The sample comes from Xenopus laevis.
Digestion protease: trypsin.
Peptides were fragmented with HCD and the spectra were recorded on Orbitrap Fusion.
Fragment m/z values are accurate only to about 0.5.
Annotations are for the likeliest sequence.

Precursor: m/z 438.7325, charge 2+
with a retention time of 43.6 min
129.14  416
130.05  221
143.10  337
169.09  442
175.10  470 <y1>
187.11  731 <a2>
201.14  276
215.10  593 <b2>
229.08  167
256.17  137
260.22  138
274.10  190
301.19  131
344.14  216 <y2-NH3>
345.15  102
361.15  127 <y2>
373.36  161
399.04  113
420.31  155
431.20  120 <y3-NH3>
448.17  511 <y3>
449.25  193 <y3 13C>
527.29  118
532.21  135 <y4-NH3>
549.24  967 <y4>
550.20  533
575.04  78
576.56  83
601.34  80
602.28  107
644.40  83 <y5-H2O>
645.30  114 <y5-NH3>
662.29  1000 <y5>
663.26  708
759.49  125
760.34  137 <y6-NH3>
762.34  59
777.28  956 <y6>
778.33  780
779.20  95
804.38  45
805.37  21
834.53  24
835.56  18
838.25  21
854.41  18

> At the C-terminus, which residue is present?
It is arginine (R).

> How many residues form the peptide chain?
Residues: 7.

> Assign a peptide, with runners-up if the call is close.
VDLTSWR
Match confidence: very high

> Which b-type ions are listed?
b2.